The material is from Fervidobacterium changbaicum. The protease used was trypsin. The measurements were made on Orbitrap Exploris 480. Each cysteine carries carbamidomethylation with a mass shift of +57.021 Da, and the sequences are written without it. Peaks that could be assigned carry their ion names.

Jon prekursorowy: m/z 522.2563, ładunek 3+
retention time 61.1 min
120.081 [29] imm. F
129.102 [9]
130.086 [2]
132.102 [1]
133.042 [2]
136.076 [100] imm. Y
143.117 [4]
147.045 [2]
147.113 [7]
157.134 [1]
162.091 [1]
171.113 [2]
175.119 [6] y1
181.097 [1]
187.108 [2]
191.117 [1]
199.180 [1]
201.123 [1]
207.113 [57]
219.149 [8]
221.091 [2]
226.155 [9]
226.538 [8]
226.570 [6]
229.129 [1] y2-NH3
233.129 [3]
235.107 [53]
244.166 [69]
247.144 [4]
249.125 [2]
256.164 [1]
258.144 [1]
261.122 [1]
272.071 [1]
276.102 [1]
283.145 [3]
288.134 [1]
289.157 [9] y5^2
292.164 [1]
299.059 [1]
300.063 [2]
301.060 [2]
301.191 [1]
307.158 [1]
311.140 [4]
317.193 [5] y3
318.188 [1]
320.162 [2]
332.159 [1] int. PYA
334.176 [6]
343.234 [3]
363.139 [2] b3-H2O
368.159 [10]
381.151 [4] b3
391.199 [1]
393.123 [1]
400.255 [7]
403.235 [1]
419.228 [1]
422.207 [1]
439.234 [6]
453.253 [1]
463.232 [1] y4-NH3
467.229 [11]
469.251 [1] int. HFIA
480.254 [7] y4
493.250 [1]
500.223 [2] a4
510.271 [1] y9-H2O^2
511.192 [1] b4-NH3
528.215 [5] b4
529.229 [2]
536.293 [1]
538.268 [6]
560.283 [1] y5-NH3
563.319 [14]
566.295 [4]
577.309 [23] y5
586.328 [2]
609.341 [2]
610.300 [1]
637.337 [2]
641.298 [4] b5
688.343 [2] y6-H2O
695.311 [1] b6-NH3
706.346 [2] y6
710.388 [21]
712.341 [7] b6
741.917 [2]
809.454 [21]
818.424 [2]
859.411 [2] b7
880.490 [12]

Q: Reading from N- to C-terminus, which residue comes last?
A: Residue: arginine (R).

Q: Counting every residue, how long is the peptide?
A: 13 residues in total.

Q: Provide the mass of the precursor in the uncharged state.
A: Subtract 1.00728 from the m/z and multiply the result by 3: 1563.747 Da.

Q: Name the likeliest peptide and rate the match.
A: NEHFIAFEPYAAR
Conf.: almost certain, 99%
Could also be: none close